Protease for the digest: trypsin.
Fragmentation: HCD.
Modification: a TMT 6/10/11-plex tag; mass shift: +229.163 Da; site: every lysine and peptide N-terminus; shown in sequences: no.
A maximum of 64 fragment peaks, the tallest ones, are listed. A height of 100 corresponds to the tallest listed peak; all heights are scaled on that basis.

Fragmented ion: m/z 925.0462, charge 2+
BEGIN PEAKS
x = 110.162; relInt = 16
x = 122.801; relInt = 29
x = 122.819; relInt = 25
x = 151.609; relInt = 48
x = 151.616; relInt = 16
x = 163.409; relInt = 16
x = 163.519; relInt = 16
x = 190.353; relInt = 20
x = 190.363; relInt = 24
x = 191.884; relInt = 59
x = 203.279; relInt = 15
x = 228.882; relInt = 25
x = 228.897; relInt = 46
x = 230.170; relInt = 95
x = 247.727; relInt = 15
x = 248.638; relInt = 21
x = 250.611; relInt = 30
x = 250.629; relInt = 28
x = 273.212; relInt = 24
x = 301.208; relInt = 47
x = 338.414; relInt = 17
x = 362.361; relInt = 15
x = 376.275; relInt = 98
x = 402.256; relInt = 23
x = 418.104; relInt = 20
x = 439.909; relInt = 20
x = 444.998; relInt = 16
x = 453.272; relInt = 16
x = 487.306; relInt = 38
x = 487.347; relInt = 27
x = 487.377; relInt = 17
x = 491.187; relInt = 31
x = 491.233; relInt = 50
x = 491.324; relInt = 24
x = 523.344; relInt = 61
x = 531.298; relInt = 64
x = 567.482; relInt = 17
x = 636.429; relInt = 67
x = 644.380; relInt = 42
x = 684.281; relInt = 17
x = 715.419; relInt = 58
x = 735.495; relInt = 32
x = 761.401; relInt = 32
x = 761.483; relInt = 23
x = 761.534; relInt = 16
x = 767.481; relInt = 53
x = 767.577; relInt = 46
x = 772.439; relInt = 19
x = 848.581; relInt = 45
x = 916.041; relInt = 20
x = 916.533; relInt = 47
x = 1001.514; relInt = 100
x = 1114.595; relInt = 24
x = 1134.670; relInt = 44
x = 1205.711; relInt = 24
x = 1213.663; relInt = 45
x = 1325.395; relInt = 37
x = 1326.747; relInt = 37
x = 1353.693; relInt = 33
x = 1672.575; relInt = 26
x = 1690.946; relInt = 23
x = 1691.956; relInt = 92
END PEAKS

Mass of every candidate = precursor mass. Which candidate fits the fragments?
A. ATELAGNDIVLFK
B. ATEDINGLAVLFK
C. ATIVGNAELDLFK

ATELAGNDIVLFK, candidate A. b and y ions matched: 17 for A, 10 for B and 7 for C.

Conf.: very high, 99%
Peaks accounted for: 230.170 cleaved tag, 273.212 a1+, 301.208 b1+, 376.275 y1+, 402.256 b2+, 523.344 y2+, 531.298 b3+, 636.429 y3+, 644.380 b4+, 715.419 b5+, 735.495 y4+, 772.439 b6+, 848.581 y5+, 916.041 precursor-H2O++, 916.533 precursor-NH3++, 1001.514 b8+, 1114.595 b9+, 1134.670 y8+, 1205.711 y9+, 1213.663 b10+, 1326.747 b11+